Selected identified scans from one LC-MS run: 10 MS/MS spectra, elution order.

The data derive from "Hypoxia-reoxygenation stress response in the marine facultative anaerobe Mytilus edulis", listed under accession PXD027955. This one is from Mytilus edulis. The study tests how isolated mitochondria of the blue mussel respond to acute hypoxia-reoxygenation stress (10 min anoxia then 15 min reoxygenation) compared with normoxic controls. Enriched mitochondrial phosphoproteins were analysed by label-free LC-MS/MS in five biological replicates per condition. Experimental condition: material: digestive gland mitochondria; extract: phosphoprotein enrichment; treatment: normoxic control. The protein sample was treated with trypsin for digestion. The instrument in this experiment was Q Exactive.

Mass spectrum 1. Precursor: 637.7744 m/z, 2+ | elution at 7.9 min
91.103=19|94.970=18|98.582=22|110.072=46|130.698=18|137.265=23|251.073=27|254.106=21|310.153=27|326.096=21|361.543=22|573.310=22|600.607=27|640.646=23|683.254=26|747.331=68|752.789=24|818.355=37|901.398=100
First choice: ATHM[Oxidation]APGSDTDR
Confidence in the match: 0.90
Also possible: none in contention
PTMs: oxidation on M4
Elemental formula: C49H79N17O21S
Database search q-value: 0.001
Protein: Tetraspanin (MEDL_15272, A0A8S3R0P9)
Observed mass: 1273.534 Da
Assigned peaks: 110.07 = imm H, 310.15 = b3, 747.33 = y7, 818.36 = y8, 901.40 = y9-64

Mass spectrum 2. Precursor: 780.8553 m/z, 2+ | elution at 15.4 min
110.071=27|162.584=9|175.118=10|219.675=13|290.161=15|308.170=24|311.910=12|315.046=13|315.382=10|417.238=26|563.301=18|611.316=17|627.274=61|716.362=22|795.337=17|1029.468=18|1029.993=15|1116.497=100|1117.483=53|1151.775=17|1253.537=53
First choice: IGHHSTSDDSSVYR
Confidence in the match: 0.90
Also possible: none in contention
PTMs: none
Elemental formula: C64H97N21O25
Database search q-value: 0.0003
Observed mass: 1559.696 Da
Assigned peaks: 110.07 = imm H, 175.12 = y1, 290.16 = b3-18, 308.17 = b3, 611.32 = y5, 627.27 = y11^2+, 1029.47 = y9, 1116.50 = y10, 1253.54 = y11

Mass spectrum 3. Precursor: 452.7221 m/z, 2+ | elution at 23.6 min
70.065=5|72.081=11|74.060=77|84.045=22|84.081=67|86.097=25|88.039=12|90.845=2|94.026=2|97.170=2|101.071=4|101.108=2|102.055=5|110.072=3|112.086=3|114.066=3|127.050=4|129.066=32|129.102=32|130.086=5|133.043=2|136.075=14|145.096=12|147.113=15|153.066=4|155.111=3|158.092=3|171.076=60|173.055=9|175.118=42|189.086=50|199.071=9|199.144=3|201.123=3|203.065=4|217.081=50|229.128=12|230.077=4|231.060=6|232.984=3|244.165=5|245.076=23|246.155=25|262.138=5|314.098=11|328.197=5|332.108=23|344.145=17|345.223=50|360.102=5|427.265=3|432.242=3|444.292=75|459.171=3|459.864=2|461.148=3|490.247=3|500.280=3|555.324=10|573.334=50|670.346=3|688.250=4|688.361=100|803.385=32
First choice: TDDEVVAR
Confidence in the match: 0.99
Also possible: none in contention
PTMs: none
Elemental formula: C36H61N11O16
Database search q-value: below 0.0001
Protein: HSP90B (MEDL_30204, A0A8S3S5L7)
Observed mass: 903.430 Da
Assigned peaks: 72.08 = imm V, 74.06 = a1, 84.05 = imm E-18, 88.04 = imm D, 102.06 = imm E, 112.09 = imm R-17, 158.09 = y1-17, 175.12 = y1, 189.09 = a2, 199.07 = b2-18, 199.14 = VV internal, 203.07 = DD-28 internal, 217.08 = b2, 229.13 = y2-17, 231.06 = DD internal, 245.08 = DE internal, 246.16 = y2, 314.10 = b3-18, 328.20 = y3-17, 332.11 = b3, 344.15 = DEV internal, 345.22 = y3, 360.10 = DDE internal, 427.27 = y4-17, 444.29 = y4, 459.17 = DDEV internal, 461.15 = b4, 555.32 = y5-18, 573.33 = y5, 670.35 = y6-18, 688.36 = y6, 803.39 = y7

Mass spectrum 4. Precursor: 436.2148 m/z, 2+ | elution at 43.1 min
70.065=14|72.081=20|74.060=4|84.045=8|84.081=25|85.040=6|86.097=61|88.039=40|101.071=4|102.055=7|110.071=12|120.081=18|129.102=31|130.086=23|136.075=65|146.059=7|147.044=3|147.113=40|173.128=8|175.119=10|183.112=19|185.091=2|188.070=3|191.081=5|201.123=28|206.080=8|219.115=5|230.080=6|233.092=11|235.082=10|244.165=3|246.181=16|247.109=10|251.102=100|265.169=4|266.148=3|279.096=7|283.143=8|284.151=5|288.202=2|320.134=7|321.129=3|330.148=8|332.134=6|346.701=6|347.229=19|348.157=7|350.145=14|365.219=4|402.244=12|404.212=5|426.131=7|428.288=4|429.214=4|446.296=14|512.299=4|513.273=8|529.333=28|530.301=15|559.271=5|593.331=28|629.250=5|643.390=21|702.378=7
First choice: DYM[Oxidation]VTVK
Confidence in the match: 0.98
Also possible: none in contention
PTMs: oxidation on M3
Elemental formula: C38H62N8O13S
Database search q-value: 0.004
Protein: ATP1B (MEDL_63627, A0A8S3V676)
Observed mass: 870.415 Da
Assigned peaks: 72.08 = imm V, 74.06 = imm T, 84.08 = imm K-17, 88.04 = a1, 129.10 = y1-18, 130.09 = y1-17, 136.08 = imm Y, 147.11 = y1, 173.13 = VT-28 internal, 183.11 = VT-18 internal, 201.12 = VT internal, 219.12 = M[Oxidation]V-28 internal, 246.18 = y2, 247.11 = M[Oxidation]V internal, 251.10 = a2, 279.10 = b2, 330.15 = M[Oxidation]VT-18 internal, 347.23 = y3, 348.16 = M[Oxidation]VT internal, 404.21 = precursor-64^2+, 426.13 = b3, 428.29 = y4-18, 446.30 = y4, 529.33 = y5-64, 593.33 = y5

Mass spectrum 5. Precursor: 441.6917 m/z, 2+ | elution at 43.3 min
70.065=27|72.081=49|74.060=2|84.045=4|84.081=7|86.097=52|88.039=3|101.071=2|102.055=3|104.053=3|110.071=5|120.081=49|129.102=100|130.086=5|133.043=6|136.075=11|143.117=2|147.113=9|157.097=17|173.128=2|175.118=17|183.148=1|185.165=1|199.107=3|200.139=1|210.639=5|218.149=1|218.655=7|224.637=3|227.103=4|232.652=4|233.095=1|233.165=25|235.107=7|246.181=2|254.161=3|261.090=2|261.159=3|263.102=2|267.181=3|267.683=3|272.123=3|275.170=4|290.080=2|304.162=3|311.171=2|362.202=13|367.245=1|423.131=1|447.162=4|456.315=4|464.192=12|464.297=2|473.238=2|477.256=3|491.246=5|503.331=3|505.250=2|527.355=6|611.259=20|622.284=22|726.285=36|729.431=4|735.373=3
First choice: GVDFC[Carbamidomethyl]ER
Confidence in the match: 0.98
Also possible: none in contention
PTMs: carbamidomethylation on C5
Elemental formula: C36H55N11O13S
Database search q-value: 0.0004
Protein: FNBP1 (MEDL_18823, A0A8S3R946)
Observed mass: 881.369 Da
Assigned peaks: 72.08 = imm V, 84.05 = imm E-18, 88.04 = imm D, 102.06 = imm E, 120.08 = imm F, 129.10 = a2, 133.04 = imm C(cam), 157.10 = b2, 175.12 = y1, 235.11 = DF-28 internal, 263.10 = DF internal, 272.12 = b3, 290.08 = C[Carbamidomethyl]E internal, 304.16 = y2, 423.13 = DFC[Carbamidomethyl] internal, 447.16 = y3-17, 464.19 = y3, 611.26 = y4, 726.29 = y5
Further peaks fit a co-eluting peptide: FIMESGAK, charge 2, m/z 441.72; its peaks: 147.11 = y1, 218.15 = y2, 261.16 = b2, 275.17 = y3, 362.20 = y4, 491.25 = y5, 622.28 = y6, 735.37 = y7

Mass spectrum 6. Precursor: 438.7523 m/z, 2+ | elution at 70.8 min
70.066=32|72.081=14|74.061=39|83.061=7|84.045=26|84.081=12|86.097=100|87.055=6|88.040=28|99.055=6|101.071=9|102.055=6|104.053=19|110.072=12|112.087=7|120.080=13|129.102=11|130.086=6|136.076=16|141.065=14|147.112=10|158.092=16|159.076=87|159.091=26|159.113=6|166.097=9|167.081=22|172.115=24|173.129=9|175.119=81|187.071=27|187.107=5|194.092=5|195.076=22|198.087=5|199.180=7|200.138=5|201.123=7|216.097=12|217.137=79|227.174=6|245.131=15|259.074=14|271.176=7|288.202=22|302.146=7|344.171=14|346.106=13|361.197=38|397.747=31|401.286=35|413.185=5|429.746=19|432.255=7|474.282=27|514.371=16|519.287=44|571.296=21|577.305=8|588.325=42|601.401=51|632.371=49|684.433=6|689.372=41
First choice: QM[Oxidation]SLLLR
Confidence in the match: 0.90
Also possible: MIISLSGR, 0.05
PTMs: oxidation on M2
Elemental formula: C37H69N11O11S
Observed mass: 875.490 Da
Assigned peaks, taking the likeliest candidate: 84.05 = imm Q-17, 86.10 = imm L/I, 101.07 = a1, 104.05 = imm M, 112.09 = imm R-17, 158.09 = y1-17, 175.12 = y1, 259.07 = b2-17, 271.18 = y2-17, 288.20 = y2, 346.11 = b3-17, 401.29 = y3, 429.75 = precursor-18^2+, 514.37 = y4, 601.40 = y5

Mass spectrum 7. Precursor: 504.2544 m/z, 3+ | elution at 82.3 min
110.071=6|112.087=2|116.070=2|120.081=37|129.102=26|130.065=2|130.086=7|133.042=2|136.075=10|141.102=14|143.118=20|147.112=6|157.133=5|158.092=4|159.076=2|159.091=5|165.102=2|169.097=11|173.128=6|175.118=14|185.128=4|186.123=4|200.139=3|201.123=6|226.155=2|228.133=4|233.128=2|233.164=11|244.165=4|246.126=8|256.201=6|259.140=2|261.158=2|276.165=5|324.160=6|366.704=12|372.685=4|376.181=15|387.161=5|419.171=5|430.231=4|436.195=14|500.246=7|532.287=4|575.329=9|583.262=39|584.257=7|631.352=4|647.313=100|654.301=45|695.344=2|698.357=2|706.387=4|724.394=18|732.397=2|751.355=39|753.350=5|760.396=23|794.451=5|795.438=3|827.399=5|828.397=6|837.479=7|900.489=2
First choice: FIRDDIPAFC[Carbamidomethyl]TR
Confidence in the match: 0.99
Also possible: none in contention
PTMs: carbamidomethylation on C10
Elemental formula: C67H103N19O19S
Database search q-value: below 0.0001
Protein: PLXNA (MEDL_1027, A0A8S3PPB3)
Observed mass: 1509.741 Da
Assigned peaks: 112.09 = imm R-17, 120.08 = imm F, 133.04 = imm C(cam), 141.10 = PA-28 internal, 158.09 = y1-17, 169.10 = PA internal, 175.12 = y1, 233.16 = a2, 259.14 = y2-17, 261.16 = b2, 276.17 = y2, 324.16 = b5^2+, 376.18 = y6^2+, 387.16 = RDD internal, 419.17 = y3-17, 436.20 = y3, 500.25 = IRDD internal, 532.29 = b4, 583.26 = y4, 647.31 = b5, 654.30 = y5, 732.40 = a6, 751.36 = y6, 760.40 = b6

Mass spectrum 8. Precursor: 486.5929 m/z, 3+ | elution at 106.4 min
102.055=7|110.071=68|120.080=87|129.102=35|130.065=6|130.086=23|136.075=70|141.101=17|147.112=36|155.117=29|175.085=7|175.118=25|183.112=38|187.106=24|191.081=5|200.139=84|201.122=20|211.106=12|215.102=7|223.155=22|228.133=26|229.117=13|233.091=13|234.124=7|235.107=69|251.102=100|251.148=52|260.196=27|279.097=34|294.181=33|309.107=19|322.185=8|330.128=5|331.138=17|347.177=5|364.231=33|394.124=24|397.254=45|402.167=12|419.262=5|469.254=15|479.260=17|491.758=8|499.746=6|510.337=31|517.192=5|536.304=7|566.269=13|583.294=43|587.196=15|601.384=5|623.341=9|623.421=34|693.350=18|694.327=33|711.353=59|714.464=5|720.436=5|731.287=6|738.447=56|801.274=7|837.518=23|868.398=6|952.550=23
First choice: NLDYDVDLLHLK
Confidence in the match: 0.99
Also possible: none in contention
PTMs: none
Elemental formula: C66H104N16O21
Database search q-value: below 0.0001
Observed mass: 1456.757 Da
Assigned peaks: 110.07 = imm H, 129.10 = y1-18, 130.09 = y1-17, 136.08 = imm Y, 147.11 = y1, 200.14 = a2, 211.11 = b2-17, 228.13 = b2, 260.20 = y2, 330.13 = DVD internal, 364.23 = LLH internal, 394.12 = DYD internal, 397.25 = y3, 419.26 = y7^2+, 479.26 = DLLH internal, 510.34 = y4, 623.42 = y5, 720.44 = y6-18, 738.45 = y6, 837.52 = y7, 952.55 = y8

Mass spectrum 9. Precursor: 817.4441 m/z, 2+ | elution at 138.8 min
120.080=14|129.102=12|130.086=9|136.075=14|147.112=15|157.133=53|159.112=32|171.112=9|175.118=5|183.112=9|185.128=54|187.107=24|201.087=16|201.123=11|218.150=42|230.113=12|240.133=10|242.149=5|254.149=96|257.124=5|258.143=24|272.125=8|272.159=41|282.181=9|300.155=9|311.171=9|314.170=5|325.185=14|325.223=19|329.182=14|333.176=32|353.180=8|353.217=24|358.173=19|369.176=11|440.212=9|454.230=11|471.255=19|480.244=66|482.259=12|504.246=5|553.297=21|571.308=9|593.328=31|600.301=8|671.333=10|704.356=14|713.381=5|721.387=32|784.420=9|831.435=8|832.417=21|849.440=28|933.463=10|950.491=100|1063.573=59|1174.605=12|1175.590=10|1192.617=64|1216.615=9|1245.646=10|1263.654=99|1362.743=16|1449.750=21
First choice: ALSVAELTQQIFDAK
Confidence in the match: 0.99
Also possible: none in contention
PTMs: none
Elemental formula: C73H120N18O24
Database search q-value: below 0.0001
Observed mass: 1632.874 Da
Assigned peaks: 120.08 = imm F, 129.10 = y1-18, 130.09 = y1-17, 147.11 = y1, 157.13 = a2, 159.11 = SV-28 internal, 171.11 = VA internal, 185.13 = b2, 187.11 = SV internal, 201.09 = AE internal, 201.12 = y2-17, 218.15 = y2, 230.11 = TQ internal, 240.13 = SVA-18 internal, 242.15 = QI internal, 254.15 = b3-18, 257.12 = QQ internal, 258.14 = SVA internal, 272.16 = b3, 300.16 = VAE internal, 314.17 = AEL internal, 333.18 = y3, 353.22 = b4-18, 358.17 = TQQ internal, 471.26 = LTQQ internal, 480.24 = y4, 504.25 = QIFD internal, 553.30 = b6-18, 571.31 = b6, 593.33 = y5, 704.36 = y6-17, 721.39 = y6, 831.44 = y7-18, 832.42 = y7-17, 849.44 = y7, 933.46 = y8-17, 950.49 = y8, 1063.57 = y9, 1174.61 = y10-18, 1175.59 = y10-17, 1192.62 = y10, 1245.65 = y11-18, 1263.65 = y11, 1449.75 = y13

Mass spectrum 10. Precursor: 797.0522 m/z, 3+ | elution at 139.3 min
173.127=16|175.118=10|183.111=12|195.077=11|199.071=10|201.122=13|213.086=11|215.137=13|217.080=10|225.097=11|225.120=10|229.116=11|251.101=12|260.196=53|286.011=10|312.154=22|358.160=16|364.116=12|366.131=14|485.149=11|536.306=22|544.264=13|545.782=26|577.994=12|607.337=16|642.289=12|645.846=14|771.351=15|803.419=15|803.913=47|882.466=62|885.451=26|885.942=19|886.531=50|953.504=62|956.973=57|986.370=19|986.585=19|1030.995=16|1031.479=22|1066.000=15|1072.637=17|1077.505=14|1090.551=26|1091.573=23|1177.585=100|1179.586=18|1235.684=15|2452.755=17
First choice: ISEM[Oxidation]GSYSDLISHAGAFAEFLK
Confidence in the match: 0.99
Also possible: none in contention
PTMs: oxidation on M4
Elemental formula: C107H161N25O35S
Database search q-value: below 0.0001
Observed mass: 2388.135 Da
Assigned peaks: 173.13 = a2, 183.11 = b2-18, 199.07 = SE-18 internal, 201.12 = b2, 217.08 = SE internal, 225.10 = SH internal, 229.12 = DL internal, 251.10 = SY internal, 260.20 = y2, 312.15 = b3-18, 364.12 = SEM[Oxidation] internal, 536.31 = y4, 545.78 = y10^2+, 607.34 = y5, 645.85 = y12^2+, 803.42 = y15^2+, 882.47 = y8, 953.50 = y9, 956.97 = y18^2+, 986.37 = b9, 1090.55 = y10, 1177.59 = y11